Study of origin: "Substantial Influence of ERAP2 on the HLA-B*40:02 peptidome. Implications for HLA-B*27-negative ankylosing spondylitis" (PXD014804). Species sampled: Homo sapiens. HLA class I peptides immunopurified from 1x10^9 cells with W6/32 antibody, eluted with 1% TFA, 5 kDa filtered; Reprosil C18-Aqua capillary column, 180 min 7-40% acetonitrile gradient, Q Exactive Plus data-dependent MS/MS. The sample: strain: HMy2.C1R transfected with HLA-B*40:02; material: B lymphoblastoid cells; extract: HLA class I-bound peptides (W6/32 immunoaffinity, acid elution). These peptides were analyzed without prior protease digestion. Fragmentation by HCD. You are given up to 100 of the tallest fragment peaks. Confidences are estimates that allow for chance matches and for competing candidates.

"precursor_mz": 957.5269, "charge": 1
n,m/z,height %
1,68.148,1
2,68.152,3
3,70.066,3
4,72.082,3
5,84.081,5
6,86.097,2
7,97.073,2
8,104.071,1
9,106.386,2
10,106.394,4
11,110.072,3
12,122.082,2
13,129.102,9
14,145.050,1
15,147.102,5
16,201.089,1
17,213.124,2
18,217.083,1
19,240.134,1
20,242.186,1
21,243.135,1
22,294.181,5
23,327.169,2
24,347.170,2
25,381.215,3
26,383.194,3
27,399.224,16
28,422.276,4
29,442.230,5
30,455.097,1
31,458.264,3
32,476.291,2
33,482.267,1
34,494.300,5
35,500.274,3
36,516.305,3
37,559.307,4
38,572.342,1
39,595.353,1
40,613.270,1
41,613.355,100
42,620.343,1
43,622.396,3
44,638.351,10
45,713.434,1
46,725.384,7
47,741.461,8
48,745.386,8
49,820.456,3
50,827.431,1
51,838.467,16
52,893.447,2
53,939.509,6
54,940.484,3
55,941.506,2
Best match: SEKPPVSIT
How sure: 0.99
Next best: -
Monoisotopic mass: 956.5179 Da | Mass error: +1.8 ppm | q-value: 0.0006 | Protein's organism: Homo sapiens | Observed mass: 956.520 Da | Order not shown by the fragments: S1-E2, P5-V6
Labelled peaks: 613.355 y6, 838.467 b8, 638.351 b6, 725.384 b7, 939.509 parent-H2O, 84.081 imm. K-NH3, 294.181 internal PPV, 442.230 b4, 494.300 internal PPVSI, 422.276 internal KPPV, 820.456 b8-H2O, 70.066 imm. P, 381.215 internal PPVS, 72.082 imm. V, 516.305 y5, 86.097 imm. L/I, 620.343 b6-H2O, 217.083 b2